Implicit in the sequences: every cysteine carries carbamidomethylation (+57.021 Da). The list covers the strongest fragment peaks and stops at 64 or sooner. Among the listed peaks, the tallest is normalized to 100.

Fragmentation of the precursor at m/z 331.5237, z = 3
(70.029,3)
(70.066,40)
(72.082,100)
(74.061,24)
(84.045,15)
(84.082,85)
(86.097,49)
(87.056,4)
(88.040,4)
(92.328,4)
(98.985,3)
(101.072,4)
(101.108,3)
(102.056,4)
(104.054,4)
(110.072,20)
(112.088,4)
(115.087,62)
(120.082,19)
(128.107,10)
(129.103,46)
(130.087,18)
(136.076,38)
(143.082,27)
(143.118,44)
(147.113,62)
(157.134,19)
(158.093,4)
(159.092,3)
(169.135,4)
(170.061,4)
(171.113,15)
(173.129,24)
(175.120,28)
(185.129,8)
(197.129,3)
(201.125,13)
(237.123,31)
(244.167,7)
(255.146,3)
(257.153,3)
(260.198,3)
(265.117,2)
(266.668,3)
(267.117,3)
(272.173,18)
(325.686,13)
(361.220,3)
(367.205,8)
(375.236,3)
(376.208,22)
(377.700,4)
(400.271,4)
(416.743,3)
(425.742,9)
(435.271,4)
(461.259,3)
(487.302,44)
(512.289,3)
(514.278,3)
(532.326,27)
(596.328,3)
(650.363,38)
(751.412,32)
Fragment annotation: 175.120 -> y1 +R; 272.173 -> y2 +P; 400.271 -> y3 +K; 487.302 -> y4 +S; 650.363 -> y5 +Y; 325.686 -> y5++; 751.412 -> y6 +T; 376.208 -> y6++; 425.742 -> y7++ +V; 461.259 -> y8++ +A; 143.082 -> b2 +AA; 158.093 -> y1-NH3; 255.146 -> y2-NH3; 367.205 -> y6-H2O++; 416.743 -> y7-H2O++; 115.087 -> a2; 143.118 -> internal AV-CO; 171.113 -> internal AV; 173.129 -> internal VT-CO; 201.125 -> internal VT; 237.123 -> internal TY-CO; 265.117 -> internal TY; 70.066 -> imm(P); 72.082 -> imm(V); 74.061 -> imm(T); 84.082 -> imm(K-NH3); 101.108 -> imm(K); 112.088 -> imm(R-NH3); 136.076 -> imm(Y)
Sequences that fit:
#1 AAVTYSKPR	secure, 99%
Mods: none
Formula: C44H73N13O13
Theoretical neutral mass: 991.5451 Da
Precursor error: +4.2 ppm
Intensity explained: 66%
Backbone bonds with an ion: 8 of 8
Protein: ATP synthase F(0) complex subunit g, mitochondrial (Atp5mg, Q9CPQ8)
Position in protein: 18-26
Measured neutral mass: 991.549 Da

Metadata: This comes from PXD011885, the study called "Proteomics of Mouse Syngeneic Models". Sample origin: Mus musculus. Conditions of this sample: strain: EL4; tumor type: T cell lymphoma; extract: membrane-enriched fraction. Protease: trypsin. Recorded with HCD fragmentation (instrument: Q Exactive).